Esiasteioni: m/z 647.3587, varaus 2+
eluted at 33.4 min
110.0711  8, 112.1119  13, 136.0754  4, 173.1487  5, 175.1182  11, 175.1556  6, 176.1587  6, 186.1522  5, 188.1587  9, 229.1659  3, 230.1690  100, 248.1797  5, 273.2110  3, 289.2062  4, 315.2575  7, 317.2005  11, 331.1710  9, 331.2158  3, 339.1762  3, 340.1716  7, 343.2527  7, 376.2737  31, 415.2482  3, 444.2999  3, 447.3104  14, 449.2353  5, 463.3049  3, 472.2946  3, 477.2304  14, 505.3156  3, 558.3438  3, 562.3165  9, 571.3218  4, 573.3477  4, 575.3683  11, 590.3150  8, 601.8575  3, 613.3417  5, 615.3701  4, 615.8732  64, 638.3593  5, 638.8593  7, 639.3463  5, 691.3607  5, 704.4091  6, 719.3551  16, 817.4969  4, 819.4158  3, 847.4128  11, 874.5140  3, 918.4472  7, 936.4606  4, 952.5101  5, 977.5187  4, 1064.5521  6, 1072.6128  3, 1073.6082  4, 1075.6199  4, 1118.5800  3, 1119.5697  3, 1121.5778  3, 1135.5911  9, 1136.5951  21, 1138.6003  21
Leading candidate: (tmt)-SC(cam)LEQAK(tmt) [90%]
Modifications: a TMT 6/10/11-plex tag on the N-terminus, carbamidomethylation on C2 and a TMT 6/10/11-plex tag on K7; Precursor mass error: -10.5 ppm; Explained intensity: 48%; Cleavages seen: 6 of 6; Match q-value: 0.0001; From protein: Deoxynucleotidyltransferase terminal-interacting protein 1 (Dnttip1, Q99LB0); Position in protein: 120-126; Taxon: Mus musculus; Neutral mass: 1292.703 Da
Ion assignments: 230.17 -> intact tag, 376.27 -> y(1), 719.36 -> b(4), 447.31 -> y(2), 477.23 -> b(2), 847.41 -> b(5), 575.37 -> y(3), 317.20 -> b(1), 562.32 -> a(3), 590.32 -> b(3), 638.86 -> prec-H2O++ M+1, 918.45 -> b(6), 704.41 -> y(4), 638.36 -> prec-H2O++, 449.24 -> a(2), 691.36 -> a(4), 289.21 -> a(1), 817.50 -> y(5), 977.52 -> y(6), 558.34 -> y(3)-NH3, 819.42 -> a(5)

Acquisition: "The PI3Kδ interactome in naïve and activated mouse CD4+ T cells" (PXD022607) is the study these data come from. The biological source of the sample is Mus musculus. Conditions of this sample: material: CD4+ T cell blasts; extract: streptavidin affinity purification; mixed: p110δ-AviTag vs control pull-down, unstimulated vs TCR-stimulated. The proteins were cleaved with trypsin. Run on Q Exactive Plus, fragmented with HCD.